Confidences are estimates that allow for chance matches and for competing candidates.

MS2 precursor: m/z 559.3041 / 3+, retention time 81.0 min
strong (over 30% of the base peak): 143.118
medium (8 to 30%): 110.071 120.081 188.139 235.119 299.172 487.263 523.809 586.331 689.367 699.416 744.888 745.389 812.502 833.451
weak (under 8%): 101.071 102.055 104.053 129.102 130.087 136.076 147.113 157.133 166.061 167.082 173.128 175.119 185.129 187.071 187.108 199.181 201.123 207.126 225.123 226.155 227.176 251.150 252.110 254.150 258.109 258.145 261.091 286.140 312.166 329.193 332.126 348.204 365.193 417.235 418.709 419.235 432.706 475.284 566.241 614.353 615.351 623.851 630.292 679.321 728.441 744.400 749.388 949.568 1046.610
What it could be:
- (+57.02)-LQMEAPHIIVGTPGR	70%
Observed mass: 1674.890 Da
Peak identities: imm(Q) (101.071), imm(E) (102.055), imm(M) (104.053), imm(H) (110.071), a1 (143.118), y1 (175.119), int(II-CO) (199.181), int(PH-CO) (207.126), int(II) (227.176), int(PH) (235.119), int(HI) (251.150), int(VGT) (258.145), int(ME) (261.091), b2 (299.172), y3-NH3 (312.166), y3 (329.193), int(MEA) (332.126), int(PHI) (348.204), b7^2 (432.706), y9^2 (475.284), y5 (487.263), y10^2 (523.809), y6 (586.331), y12^2 (623.851), b5 (630.292), y13^2 (689.367), y7 (699.416), y14-H2O^2 (744.400), y14-NH3^2 (744.888), y14-NH3^2 M+1 (745.389), y8 (812.502), y10 (1046.610)

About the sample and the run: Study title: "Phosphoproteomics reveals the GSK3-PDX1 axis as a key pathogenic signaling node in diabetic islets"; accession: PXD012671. Organisms in this study: Homo sapiens and Mus musculus. Recorded for this sample: material: pancreatic islets. Protease for the digest: trypsin. Acquired on Q Exactive with HCD.